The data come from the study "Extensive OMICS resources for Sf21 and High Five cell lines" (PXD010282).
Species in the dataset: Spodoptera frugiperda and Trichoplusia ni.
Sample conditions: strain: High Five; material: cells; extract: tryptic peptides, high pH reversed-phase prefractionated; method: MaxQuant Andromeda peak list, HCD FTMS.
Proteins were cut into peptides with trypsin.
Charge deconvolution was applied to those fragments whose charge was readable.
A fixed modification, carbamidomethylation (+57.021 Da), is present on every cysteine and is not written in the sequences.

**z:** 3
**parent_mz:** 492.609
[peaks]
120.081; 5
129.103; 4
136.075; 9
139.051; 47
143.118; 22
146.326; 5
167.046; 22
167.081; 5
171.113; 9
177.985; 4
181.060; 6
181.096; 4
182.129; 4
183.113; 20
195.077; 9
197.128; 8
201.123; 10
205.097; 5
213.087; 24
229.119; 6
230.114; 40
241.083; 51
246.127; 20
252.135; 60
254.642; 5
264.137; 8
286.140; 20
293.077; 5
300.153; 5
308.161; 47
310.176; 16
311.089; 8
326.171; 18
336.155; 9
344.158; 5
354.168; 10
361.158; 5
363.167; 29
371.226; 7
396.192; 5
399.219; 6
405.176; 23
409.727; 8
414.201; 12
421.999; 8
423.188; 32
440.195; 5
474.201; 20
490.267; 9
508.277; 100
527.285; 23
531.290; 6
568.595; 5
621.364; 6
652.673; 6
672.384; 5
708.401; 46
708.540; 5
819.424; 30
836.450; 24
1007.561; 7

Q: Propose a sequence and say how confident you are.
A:
1) VADIAGIQSLPTYK	firm, 99%

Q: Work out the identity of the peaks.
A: 508.277 y4, 708.401 y6, 819.424 y7-NH3, 836.450 y7, 527.285 b6, 143.118 a2, 246.127 y4-NH3++, 286.140 b3, 310.176 y2, 136.075 imm(Y), 490.267 y4-H2O, 171.113 b2, 409.727 y7-H2O++, 371.226 a4, 399.219 b4, 621.364 y5, 300.153 internal ADI, 254.642 y4++, 129.103 y1-H2O

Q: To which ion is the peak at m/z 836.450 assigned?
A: m/z 836.450 = y7; the last 7 residues (QSLPTYK), charge 1+.

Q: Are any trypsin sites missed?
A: It has none.

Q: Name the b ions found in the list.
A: b2, b3, b4 and b6.

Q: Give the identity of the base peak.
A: The ion y4 accounts for m/z 508.277: the last 4 residues (PTYK), charge 1+.